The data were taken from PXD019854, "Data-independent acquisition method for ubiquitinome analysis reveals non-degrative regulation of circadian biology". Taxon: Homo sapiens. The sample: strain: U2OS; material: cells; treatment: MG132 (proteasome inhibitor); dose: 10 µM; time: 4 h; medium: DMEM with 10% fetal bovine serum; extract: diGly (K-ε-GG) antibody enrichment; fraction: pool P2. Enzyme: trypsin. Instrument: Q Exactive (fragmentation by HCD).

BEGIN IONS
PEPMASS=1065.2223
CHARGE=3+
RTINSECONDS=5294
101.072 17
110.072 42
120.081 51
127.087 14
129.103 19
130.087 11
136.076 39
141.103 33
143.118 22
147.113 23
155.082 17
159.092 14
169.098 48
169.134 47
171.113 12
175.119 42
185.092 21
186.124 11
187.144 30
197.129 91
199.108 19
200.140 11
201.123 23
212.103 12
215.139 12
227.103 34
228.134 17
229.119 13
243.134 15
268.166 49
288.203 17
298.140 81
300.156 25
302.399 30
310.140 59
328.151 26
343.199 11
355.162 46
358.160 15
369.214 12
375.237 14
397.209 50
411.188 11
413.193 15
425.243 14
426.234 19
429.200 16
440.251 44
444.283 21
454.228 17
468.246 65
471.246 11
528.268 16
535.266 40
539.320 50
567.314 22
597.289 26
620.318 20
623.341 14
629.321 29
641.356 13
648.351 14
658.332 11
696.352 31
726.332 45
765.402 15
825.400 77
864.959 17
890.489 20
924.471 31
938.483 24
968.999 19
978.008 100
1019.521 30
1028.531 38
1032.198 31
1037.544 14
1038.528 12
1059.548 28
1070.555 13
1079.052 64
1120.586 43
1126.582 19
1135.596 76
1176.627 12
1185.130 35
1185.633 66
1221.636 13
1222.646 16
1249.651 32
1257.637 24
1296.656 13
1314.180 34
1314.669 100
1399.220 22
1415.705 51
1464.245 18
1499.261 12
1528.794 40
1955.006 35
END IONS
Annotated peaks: 175.119 is y_1, 288.203 is y_2, 375.237 is y_3, 535.266 is y_4, 648.351 is y_5, 890.489 is y_6, 1120.586 is y_8, 1257.637 is y_9, 629.321 is y_9 2+, 1314.669 is y_10, 1415.705 is y_11, 1528.794 is y_12, 864.959 is y_14 2+, 1955.006 is y_16, 978.008 is y_16 2+, 1028.531 is y_17 2+, 1079.052 is y_18 2+, 1135.596 is y_19 2+, 1185.130 is y_20 2+, 1249.651 is y_21 2+, 1314.180 is y_22 2+, 1399.220 is y_24 2+, 1499.261 is y_26 2+, 1032.198 is y_27 3+, 197.129 is b_2, 268.166 is b_3, 397.209 is b_4, 454.228 is b_5, 567.314 is b_6, 696.352 is b_7, 825.400 is b_8, 924.471 is b_9, 1037.544 is b_10, 620.318 is y_9-H2O 2+, 1296.656 is y_10-H2O, 968.999 is y_16-H2O 2+, 1126.582 is y_19-H2O 2+, 1176.627 is y_20-NH3 2+, 1221.636 is b_12-H2O, 169.134 is a_2, 369.214 is a_4, 426.234 is a_5, 539.320 is a_6, 1059.548 is parent-NH3 3+, 141.103 is int. PA-CO, 143.118 is int. GL-CO, 169.098 is int. PA, 171.113 is int. GL, 187.144 is int. LT-CO, 199.108 is int. TP, 201.123 is int. TV, 215.139 is int. LT, 227.103 is int. PE, 229.119 is int. EV, 243.134 is int. LE, 298.140 is int. PAE, 300.156 is int. EGL, 310.140 is int. TPE-H2O, 328.151 is int. TPE, 355.162 is int. PAEG, 358.160 is int. EEV, 429.200 is int. EGLE, 468.246 is int. PAEGL, 471.246 is int. LEEV, 597.289 is int. PAEGLE, 641.356 is int. PETVLT, 110.072 is immonium H, 1185.633 is y_20 2+ 13C, 1222.646 is b_12-H2O 13C
Hits:
1) VPAEGLEEVLTTPETVLTGHTEK(+114.04)IC(+57.02)SLR: 99%
Molecular formula: C137H229N37O48S; Calculated mass: 3192.6336 Da; Precursor mass error: +3.6 ppm; Cleavages seen: 24 of 27; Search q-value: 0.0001; Source protein: Coronin-7 (CORO7, P57737); Position in protein: 574-601; Measured neutral mass: 3192.645 Da; Residues the ladder does not order: P13-E14, T15-V16, T21-E22